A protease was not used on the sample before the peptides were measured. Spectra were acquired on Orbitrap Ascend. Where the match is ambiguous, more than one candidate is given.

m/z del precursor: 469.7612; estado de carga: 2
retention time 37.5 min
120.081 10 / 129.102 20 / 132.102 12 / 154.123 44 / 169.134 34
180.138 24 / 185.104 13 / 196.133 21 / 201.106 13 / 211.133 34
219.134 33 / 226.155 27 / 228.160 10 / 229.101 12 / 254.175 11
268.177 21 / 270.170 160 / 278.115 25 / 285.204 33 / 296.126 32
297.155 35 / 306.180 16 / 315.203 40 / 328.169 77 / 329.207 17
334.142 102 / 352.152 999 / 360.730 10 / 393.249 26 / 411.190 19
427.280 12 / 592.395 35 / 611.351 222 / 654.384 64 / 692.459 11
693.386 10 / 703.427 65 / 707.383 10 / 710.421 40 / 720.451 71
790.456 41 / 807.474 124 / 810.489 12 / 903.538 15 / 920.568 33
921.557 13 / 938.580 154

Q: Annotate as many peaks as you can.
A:
- y6, 611.351
- y8, 807.474
- b3, 328.169
- y7, 710.421
- y3, 315.203
- int(PAQ), 297.155
- y6++, 306.180
- a2, 201.106
- b2, 229.101

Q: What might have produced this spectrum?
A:
* MPVPAQPKA: 99%

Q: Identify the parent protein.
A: Structure-specific endonuclease subunit MUS81 (MUS81, Q96NY9), residues 116 to 124.

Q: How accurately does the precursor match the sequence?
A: +2.5 ppm, based on a calculated m/z of 469.7600.

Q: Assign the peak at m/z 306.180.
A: That's y6++ at m/z 306.180, in other words the last 6 residues (PAQPKA), charge 2+.